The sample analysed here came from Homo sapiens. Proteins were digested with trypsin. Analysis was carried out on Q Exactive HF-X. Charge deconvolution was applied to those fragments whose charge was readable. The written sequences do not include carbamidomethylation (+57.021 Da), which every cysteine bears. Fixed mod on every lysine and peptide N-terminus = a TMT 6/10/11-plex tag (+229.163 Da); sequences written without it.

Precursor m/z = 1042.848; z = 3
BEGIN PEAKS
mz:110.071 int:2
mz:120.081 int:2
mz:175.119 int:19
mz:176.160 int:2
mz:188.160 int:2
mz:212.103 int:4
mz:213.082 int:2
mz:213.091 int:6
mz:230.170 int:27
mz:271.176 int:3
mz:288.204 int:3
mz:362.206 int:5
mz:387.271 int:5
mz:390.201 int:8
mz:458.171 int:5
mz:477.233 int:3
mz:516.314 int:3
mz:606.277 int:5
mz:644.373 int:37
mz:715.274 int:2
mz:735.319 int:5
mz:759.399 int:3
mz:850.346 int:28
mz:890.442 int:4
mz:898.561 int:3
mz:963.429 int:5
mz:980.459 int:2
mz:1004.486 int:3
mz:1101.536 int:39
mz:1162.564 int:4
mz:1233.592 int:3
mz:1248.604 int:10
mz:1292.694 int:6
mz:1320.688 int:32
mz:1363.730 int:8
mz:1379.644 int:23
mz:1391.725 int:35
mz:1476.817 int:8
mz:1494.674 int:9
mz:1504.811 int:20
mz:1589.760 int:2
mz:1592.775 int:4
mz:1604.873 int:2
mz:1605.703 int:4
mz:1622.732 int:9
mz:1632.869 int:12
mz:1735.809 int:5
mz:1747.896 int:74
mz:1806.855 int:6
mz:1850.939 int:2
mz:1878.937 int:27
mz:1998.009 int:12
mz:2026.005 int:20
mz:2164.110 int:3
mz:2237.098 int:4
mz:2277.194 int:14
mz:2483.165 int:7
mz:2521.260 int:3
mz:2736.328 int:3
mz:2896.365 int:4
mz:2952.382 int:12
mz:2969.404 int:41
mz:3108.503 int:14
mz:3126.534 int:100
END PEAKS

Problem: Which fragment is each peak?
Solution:
m/z 120.081: imm F
m/z 175.119: y1
m/z 212.103: internal PN
m/z 230.170: whole tag
m/z 271.176: y2-NH3
m/z 288.204: y2
m/z 362.206: a1
m/z 387.271: y3
m/z 390.201: b1
m/z 458.171: internal PNMD
m/z 477.233: b2
m/z 516.314: y4
m/z 606.277: b3
m/z 644.373: y5
m/z 715.274: internal PNMDQE
m/z 735.319: b4
m/z 759.399: y6
m/z 850.346: b5
m/z 890.442: y7
m/z 963.429: b6
m/z 1004.486: y8
m/z 1101.536: y9
m/z 1248.604: y10
m/z 1292.694: a7
m/z 1320.688: b7
m/z 1363.730: a8
m/z 1379.644: y11
m/z 1391.725: b8
m/z 1476.817: a9
m/z 1494.674: y12
m/z 1504.811: b9
m/z 1604.873: a10
m/z 1605.703: y13-NH3
m/z 1622.732: y13
m/z 1632.869: b10
m/z 1735.809: y14
m/z 1747.896: b11
m/z 1806.855: y15
m/z 1850.939: a12
m/z 1878.937: b12
m/z 1998.009: a13
m/z 2026.005: b13
m/z 2164.110: y16
m/z 2237.098: b15
m/z 2277.194: y17
m/z 2483.165: b17
m/z 2521.260: y19
m/z 3126.534: parent

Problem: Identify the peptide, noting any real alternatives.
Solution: {"CSEEDLKAIQDMFPNMDQEVIR": "99%"}

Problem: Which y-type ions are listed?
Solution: y1, y2, y3, y4, y5, y6, y7, y8, y9, y10, y11, y12, y13, y14, y15, y16, y17 and y19.

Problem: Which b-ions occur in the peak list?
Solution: b1, b2, b3, b4, b5, b6, b7, b8, b9, b10, b11, b12, b13, b15 and b17.

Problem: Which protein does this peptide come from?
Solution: Toll-interacting protein (TOLLIP, Q9H0E2), residues 229 to 250.